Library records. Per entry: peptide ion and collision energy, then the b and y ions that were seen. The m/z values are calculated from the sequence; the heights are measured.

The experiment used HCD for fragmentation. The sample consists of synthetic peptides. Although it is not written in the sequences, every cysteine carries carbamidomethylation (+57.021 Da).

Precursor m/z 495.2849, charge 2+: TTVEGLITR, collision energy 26
[888.515, 44] y8 / [815.451, 1] b8 / [787.467, 752] y7 / [714.403, 3] b7 / [688.399, 729] y6 / [601.319, 11] b6
[559.356, 661] y5 / [502.335, 81] y4 / [488.235, 10] b5 / [444.761, 77] y8 2+ / [431.214, 101] b4 / [394.237, 317] y7 2+
[389.251, 199] y3 / [344.703, 11] y6 2+ / [302.171, 71] b3 / [280.182, 1] y5 2+ / [276.167, 128] y2 / [203.103, 1000] b2

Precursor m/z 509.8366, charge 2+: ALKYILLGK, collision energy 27
[947.629, 22] y8 / [872.560, 36] b8 / [834.545, 606] y7 / [815.539, 109] b7 / [706.450, 851] y6 / [702.455, 113] b6
[589.371, 78] b5 / [543.386, 208] y5 / [476.287, 135] b4 / [474.318, 243] y8 2+ / [430.302, 148] y4 / [417.776, 1000] y7 2+
[317.218, 146] y3 / [313.223, 53] b3 / [204.134, 270] y2 / [185.128, 186] b2 / [147.113, 80] y1

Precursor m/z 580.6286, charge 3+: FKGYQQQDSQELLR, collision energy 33
[1116.564, 26] y9 / [1082.490, 35] b9 / [995.458, 71] b8 / [988.506, 165] y8 / [880.431, 37] b7 / [860.447, 708] y7
[796.905, 34] y13 2+ / [752.373, 143] b6 / [745.420, 741] y6 / [670.299, 18] b11 2+ / [658.388, 458] y5 / [624.314, 192] b5
[530.330, 1000] y4 / [498.233, 59] b8 2+ / [496.255, 114] b4 / [440.719, 25] b7 2+ / [401.287, 630] y3 / [376.690, 152] b6 2+
[373.214, 19] y6 2+ / [333.192, 55] b3 / [329.698, 20] y5 2+ / [312.661, 128] b5 2+ / [288.203, 448] y2 / [276.171, 339] b2
[175.119, 507] y1

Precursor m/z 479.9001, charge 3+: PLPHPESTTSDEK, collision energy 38
[993.437, 1000] y9 / [896.384, 198] y8 / [767.342, 391] y7 / [680.310, 133] y6 / [671.351, 76] b6 / [579.262, 269] y5
[565.752, 150] y10 2+ / [497.222, 142] y9 2+ / [478.214, 248] y4 / [445.256, 282] b4 / [391.182, 157] y3 / [336.179, 65] b6 2+
[308.197, 46] b3 / [276.155, 476] y2 / [223.132, 28] b4 2+ / [211.144, 393] b2 / [147.113, 398] y1

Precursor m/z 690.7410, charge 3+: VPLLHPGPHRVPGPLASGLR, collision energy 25
[986.074, 52] y19 2+ / [937.547, 144] y18 2+ / [881.005, 56] y17 2+ / [867.505, 81] y9 / [824.463, 243] y16 2+ / [755.934, 1000] y15 2+
[602.359, 73] b11 2+ / [560.355, 273] b5 / [423.297, 50] b4 / [310.213, 115] b3 / [197.128, 45] b2 / [175.119, 90] y1